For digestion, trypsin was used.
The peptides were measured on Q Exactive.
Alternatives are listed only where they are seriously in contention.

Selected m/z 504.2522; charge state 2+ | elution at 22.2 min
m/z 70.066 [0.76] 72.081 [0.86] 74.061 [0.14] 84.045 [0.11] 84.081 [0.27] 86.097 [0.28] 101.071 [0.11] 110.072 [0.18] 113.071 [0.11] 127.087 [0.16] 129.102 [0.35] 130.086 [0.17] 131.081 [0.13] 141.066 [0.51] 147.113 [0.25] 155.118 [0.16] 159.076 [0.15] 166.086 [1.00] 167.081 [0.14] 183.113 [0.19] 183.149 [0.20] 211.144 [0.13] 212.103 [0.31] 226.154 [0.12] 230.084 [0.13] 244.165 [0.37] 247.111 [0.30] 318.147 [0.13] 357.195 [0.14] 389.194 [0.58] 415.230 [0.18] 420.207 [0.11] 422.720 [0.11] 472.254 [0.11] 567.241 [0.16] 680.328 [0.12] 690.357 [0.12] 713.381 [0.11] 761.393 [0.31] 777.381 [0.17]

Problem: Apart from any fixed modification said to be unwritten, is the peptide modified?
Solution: Yes. Modification list: oxidation on M2.

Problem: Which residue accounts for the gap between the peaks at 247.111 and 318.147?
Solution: Measured gap 71.036 versus residue mass 71.037: a match to alanine (A).

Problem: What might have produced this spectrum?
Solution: VM[Oxidation]AFQGNPK 99%

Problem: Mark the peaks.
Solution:
- P immonium, 70.066
- V immonium, 72.081
- Q-NH3 immonium, 84.045
- K-NH3 immonium, 84.081
- Q immonium, 101.071
- y1-H2O, 129.102
- y1-NH3, 130.086
- y1, 147.113
- b2-CH4SO, 183.113
- y2-H2O, 226.154
- y2, 244.165
- b2, 247.111
- b3, 318.147
- y4, 415.230
- prec-CH4SO++, 472.254
- y6, 690.357
- y7, 761.393

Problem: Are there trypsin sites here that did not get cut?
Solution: There are none.

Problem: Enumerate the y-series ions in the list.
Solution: y1, y2, y4, y6 and y7.